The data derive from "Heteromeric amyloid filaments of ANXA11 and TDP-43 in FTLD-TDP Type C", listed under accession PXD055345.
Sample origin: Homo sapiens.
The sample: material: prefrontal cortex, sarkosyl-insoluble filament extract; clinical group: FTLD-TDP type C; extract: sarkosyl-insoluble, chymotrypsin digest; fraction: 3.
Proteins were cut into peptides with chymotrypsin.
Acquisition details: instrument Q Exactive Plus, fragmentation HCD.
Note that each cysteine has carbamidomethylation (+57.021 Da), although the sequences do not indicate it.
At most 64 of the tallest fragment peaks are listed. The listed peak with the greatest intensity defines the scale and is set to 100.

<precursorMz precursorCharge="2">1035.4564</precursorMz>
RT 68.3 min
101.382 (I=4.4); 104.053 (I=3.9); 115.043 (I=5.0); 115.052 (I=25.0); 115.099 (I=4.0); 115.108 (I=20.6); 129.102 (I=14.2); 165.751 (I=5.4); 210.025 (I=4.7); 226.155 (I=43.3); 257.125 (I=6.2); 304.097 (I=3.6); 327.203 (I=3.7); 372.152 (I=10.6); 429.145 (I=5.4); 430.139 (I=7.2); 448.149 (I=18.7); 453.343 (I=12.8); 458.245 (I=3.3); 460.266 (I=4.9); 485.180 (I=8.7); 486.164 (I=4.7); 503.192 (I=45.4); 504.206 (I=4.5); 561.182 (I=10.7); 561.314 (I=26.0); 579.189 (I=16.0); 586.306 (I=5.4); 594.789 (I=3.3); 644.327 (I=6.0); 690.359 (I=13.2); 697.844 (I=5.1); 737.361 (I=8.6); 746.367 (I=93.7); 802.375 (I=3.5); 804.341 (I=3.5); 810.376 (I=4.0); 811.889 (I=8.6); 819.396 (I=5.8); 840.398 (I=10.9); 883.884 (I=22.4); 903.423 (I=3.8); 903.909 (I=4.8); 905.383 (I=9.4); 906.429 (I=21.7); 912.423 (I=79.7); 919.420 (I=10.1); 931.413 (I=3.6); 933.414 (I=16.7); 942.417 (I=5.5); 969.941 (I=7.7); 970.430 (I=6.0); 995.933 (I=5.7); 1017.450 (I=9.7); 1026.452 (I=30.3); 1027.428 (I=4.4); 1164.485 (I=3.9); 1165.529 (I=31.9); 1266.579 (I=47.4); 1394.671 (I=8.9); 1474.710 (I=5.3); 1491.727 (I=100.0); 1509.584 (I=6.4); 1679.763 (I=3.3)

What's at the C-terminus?
That is tryptophan (W).

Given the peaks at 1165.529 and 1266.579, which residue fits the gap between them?
Between the peaks lies a gap of 101.050, matching threonine (T), for which the residue mass is 101.048.

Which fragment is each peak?
104.05 (imm M), 226.16 (PK internal), 304.10 (b3), 327.20 (PKT internal), 430.14 (b5-H2O), 448.15 (b5), 458.25 (MPKT internal), 460.27 (y3), 561.18 (b6-H2O), 561.31 (y4), 579.19 (b6), 586.31 (PKTMQ internal), 690.36 (y5), 697.84 (y11^2), 737.36 (y12-H2O^2), 746.37 (y12^2), 802.38 (y6-NH3), 804.34 (b8), 811.89 (y13^2), 819.40 (y6), 840.40 (y14^2), 883.88 (b16^2), 903.42 (y16-H2O^2), 903.91 (y16-NH3^2), 905.38 (b9), 906.43 (y7), 912.42 (y16^2), 933.41 (b17^2), 969.94 (y17^2), 1017.45 (y8-NH3), 1026.45 (prec-H2O^2), 1164.49 (b11), 1165.53 (y9), 1266.58 (y10), 1394.67 (y11), 1474.71 (y12-NH3), 1491.73 (y12), 1509.58 (b14)

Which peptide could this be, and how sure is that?
MDGSGMPKTMQSEETRVW, confident, 99%

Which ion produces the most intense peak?
The signal at m/z 1491.727 is annotated y12: the last 12 residues (PKTMQSEETRVW), charge 1+.

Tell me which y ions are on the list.
y3, y4, y5, y6, y7, y9, y10, y11, y12, y13, y14, y16 and y17.

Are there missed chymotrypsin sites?
Missed cleavages: none.